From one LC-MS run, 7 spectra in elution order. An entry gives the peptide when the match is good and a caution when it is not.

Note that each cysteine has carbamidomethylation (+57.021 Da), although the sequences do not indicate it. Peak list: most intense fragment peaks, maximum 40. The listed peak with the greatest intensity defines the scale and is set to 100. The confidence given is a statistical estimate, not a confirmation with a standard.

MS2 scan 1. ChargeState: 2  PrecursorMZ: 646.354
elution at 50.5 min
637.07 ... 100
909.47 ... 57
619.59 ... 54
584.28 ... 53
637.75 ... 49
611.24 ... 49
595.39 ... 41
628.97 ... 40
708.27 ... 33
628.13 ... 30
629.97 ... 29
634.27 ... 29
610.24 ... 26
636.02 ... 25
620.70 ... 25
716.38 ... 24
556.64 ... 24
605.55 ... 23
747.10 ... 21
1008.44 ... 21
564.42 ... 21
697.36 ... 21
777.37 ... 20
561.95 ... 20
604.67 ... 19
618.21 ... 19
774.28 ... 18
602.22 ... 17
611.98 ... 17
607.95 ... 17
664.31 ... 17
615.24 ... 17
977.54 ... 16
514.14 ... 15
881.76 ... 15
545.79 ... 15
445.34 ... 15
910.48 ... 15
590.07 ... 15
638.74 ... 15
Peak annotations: 595.39 (y5), 909.47 (y9), 1008.44 (y10), 697.36 (b8), 637.07 (parent-H2O(2+)), 910.48 (y9 iso1)
Sequence: VALVGDAAGYVTR
Estimated confidence: good, 90%
Alternative assignments: none
Modifications: none; Formula: C57H94N16O18; Bonds covered: 3 of 12; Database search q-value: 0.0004

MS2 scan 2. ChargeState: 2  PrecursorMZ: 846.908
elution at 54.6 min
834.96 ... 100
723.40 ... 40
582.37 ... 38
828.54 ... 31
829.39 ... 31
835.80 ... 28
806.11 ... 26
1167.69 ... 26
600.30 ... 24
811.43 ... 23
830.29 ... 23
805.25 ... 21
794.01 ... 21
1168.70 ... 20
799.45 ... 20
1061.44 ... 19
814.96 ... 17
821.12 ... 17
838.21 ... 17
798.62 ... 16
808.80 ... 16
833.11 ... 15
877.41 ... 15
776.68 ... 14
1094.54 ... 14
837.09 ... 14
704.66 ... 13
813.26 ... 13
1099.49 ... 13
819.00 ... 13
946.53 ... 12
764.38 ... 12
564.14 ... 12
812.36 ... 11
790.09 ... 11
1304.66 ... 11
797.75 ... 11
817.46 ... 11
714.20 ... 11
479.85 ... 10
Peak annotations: 946.53 (y8), 1304.66 (y11), 1061.44 (b10-NH3), 838.21 (parent-H2O(2+))
Sequence: LM[Oxidation]GADENSDELTILR
Estimated confidence: tentative, 60%
Alternative assignments: none

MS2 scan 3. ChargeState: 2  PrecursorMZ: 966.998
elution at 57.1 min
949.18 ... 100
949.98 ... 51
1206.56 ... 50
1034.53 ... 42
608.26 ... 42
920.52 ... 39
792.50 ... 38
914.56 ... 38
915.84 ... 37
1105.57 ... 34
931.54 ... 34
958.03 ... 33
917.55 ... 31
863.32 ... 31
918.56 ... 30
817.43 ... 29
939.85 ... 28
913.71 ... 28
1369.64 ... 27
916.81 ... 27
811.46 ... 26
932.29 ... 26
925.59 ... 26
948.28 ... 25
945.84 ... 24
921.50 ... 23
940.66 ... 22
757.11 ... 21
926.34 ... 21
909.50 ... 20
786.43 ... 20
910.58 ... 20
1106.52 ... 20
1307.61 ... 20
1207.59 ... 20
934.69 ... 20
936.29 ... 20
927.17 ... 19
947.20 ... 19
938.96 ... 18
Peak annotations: 608.26 (y6), 792.50 (y8), 863.32 (y9), 920.52 (y10), 1034.53 (y11), 1105.57 (y12), 1206.56 (y13), 1369.64 (y14), 786.43 (y16(2+)), 1307.61 (b13-H2O), 958.03 (parent-H2O(2+)), 921.50 (y10 iso1), 1106.52 (y12 iso1), 1207.59 (y13 iso1)
Sequence: FTLTTYTANGAAITATSTK
Estimated confidence: firm, 99%
Alternative assignments: none
Modifications: none; Formula: C85H137N21O30; Bonds covered: 9 of 18; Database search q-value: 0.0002

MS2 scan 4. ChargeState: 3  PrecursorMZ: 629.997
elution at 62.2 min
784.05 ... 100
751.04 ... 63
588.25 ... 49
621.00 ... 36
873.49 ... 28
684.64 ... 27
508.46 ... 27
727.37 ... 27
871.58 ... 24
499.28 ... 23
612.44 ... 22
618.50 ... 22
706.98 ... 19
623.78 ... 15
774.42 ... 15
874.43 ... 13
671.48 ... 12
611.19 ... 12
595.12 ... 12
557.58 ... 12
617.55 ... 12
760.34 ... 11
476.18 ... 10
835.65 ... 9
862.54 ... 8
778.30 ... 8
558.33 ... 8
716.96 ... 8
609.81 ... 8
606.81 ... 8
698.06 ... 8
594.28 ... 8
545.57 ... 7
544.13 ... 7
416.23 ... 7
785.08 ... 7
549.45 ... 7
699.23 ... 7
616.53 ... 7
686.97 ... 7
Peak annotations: 476.18 (y4), 774.42 (y7), 873.49 (y8), 416.23 (b4), 588.25 (b6), 508.46 (b10(2+)), 671.48 (b13(2+)), 706.98 (b14(2+)), 871.58 (b17(2+)), 698.06 (b14-H2O(2+)), 862.54 (b17-H2O(2+)), 499.28 (b5-H2O or b10-H2O(2+)), 874.43 (y8 iso1)
Sequence: SRGDTAVNTIVNLAEEAK
Estimated confidence: firm, 99%
Alternative assignments: none
Modifications: none; Formula: C78H134N24O30; Bonds covered: 7 of 17; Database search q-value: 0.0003

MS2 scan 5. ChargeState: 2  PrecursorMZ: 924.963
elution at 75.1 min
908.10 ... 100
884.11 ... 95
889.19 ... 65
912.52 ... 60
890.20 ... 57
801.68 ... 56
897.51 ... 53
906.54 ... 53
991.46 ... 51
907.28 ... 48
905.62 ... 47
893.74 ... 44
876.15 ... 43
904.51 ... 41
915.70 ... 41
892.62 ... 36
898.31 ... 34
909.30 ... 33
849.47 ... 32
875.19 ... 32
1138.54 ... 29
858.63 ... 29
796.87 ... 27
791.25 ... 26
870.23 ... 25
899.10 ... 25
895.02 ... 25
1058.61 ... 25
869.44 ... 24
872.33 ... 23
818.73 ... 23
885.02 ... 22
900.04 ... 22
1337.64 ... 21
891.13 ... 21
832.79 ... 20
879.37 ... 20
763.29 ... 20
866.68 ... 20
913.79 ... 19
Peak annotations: 791.25 (y6), 904.51 (y7), 991.46 (y8), 1138.54 (y9), 1337.64 (y11), 858.63 (b8), 1058.61 (b10), 915.70 (parent-H2O(2+))
Sequence: GEIVLAQFSLDNSWNR
Estimated confidence: good, 90%
Alternative assignments: none
Modifications: none; Formula: C82H125N23O26; Bonds covered: 5 of 15; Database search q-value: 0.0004

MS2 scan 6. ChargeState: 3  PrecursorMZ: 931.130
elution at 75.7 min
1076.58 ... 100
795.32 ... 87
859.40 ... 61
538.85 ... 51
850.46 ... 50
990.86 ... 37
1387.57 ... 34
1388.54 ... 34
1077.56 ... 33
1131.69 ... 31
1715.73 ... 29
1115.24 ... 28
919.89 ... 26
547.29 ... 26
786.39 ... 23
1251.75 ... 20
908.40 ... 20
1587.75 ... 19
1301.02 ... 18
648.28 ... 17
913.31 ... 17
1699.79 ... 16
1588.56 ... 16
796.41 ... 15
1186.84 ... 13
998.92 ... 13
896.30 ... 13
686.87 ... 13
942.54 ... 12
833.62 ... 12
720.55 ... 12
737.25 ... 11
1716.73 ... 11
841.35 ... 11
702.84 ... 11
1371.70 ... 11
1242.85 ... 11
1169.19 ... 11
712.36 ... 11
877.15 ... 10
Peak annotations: 547.29 (y5), 648.28 (y6), 795.32 (y7), 908.40 (y8), 1076.58 (y10), 538.85 (y10(2+)), 702.84 (y13(2+)), 712.36 (b7), 1387.57 (b13), 1587.75 (b15), 1715.73 (b16), 942.54 (b18(2+)), 998.92 (b19(2+)), 896.30 (b9-H2O), 796.41 (y7 iso1), 1077.56 (y10 iso1), 1388.54 (b13 iso1), 1588.56 (b15 iso1), 1716.73 (b16 iso1)
Sequence: SLPTDPTTTNM[Oxidation]LVAEQPAIFTGSEVR
Estimated confidence: good, 90%
Alternative assignments: none
Modifications: oxidation on M11; Formula: C120H195N31O43S; Bonds covered: 8 of 25; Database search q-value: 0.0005

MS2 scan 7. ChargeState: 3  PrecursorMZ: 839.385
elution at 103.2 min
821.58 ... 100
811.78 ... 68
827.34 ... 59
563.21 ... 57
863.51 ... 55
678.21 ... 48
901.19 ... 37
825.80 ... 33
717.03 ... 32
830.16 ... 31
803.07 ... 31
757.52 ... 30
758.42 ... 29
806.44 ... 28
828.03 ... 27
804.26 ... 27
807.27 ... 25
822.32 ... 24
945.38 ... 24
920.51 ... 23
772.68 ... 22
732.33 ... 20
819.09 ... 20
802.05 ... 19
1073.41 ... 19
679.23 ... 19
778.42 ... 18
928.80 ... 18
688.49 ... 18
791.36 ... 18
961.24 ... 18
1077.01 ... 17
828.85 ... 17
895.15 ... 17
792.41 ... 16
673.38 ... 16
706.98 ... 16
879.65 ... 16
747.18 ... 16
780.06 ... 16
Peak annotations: 563.21 (y4), 791.36 (y6), 828.03 (b14(2+)), 863.51 (b15(2+)), 819.09 (b14-H2O(2+)), 678.21 (y5 or b11(2+))
Sequence: CDPAPFYLFDEIDAALDPQYR
Estimated confidence: tentative, 60%
Alternative assignments: none

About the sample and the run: Cleavage enzyme: trypsin. Ion dissociation was performed by CID. Fragments were measured at unit resolution, so match them within 0.5 m/z.